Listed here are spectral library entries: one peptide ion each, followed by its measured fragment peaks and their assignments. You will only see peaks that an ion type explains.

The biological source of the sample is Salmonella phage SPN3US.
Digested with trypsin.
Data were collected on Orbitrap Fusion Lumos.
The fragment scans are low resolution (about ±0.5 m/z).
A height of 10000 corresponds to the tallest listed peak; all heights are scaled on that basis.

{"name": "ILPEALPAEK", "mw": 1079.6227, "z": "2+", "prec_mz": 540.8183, "peaks": [[427.79, 10000, "y8++"], [199.18, 4109, "a2+"], [444.23, 3540, "y4+"], [854.36, 3120, "y8+"], [628.27, 2430, "y6+"], [227.18, 2239, "b2+"], [757.31, 1755, "y7+"], [496.31, 1555, "a5+"], [147.14, 931, "y1+"], [557.29, 629, "y5+"], [276.14, 394, "y2+"], [426.20, 366, "y4-H2O+"]]}
Conf.: firm

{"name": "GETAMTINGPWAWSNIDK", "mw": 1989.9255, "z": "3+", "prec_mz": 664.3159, "peaks": [[187.09, 10000, "b2+"], [762.29, 9365, "y6+"], [576.21, 8052, "y5+"], [833.36, 7026, "y7+"], [270.09, 5098, "b3-H2O+"], [763.26, 5098, "y6+ isotope"], [130.06, 4749, "y1-NH3+"], [341.15, 4612, "b4-H2O+"], [262.16, 4170, "y2+"], [834.42, 3838, "y7+ isotope"], [558.62, 3796, "y9++"], [288.12, 3740, "b3+"], [489.30, 2484, "y4+"], [577.19, 2450, "y5+ isotope"], [573.23, 2333, "b6-H2O+"], [1116.45, 2307, "y9+"], [129.13, 2249, "y1-H2O+"], [359.12, 1991, "b4+"], [375.14, 1892, "y3+"], [686.38, 1838, "b7-H2O+"], [147.17, 1836, "y1+"], [1117.43, 1702, "y9+ isotope"], [1019.38, 1569, "y8+"]]}
Conf.: firm